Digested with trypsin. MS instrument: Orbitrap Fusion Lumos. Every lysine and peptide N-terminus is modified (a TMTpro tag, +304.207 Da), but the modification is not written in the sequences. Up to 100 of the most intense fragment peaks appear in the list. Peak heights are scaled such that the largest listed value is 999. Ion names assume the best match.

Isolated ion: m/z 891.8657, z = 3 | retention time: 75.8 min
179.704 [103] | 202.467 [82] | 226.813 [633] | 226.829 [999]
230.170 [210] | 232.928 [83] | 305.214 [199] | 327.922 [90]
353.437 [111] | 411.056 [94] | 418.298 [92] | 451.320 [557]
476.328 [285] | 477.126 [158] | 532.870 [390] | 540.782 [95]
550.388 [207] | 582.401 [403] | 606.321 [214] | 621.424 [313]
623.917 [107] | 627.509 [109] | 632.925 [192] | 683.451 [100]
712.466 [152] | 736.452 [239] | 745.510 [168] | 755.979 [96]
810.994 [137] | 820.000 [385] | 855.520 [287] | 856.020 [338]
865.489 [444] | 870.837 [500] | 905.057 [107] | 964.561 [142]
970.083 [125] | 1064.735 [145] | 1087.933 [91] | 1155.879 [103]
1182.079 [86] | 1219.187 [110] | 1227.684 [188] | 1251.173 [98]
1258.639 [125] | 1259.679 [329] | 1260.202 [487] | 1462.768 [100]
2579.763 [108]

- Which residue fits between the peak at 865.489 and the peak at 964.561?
  The distance between the peaks is 99.072, which fits the residue mass of valine (V), 99.068.

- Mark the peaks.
  cleaved tag 305.21
y1 451.32
b3(2+) 476.33
b4(2+) 532.87
y2 550.39
b5(2+) 582.40
y3 621.42
b6-H2O(2+) 623.92
b6(2+) 632.93
b7(2+) 683.45
y4 736.45
b10-H2O(2+) 810.99
b10(2+) 820.00
b11(2+) 855.52
b11(2+) M+1 856.02
y5 865.49
b12(2+) 905.06
y6 964.56
b4 1064.74

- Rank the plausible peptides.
  KTLLVTTGSEAVEN[+0.9840]AVK
How sure: firm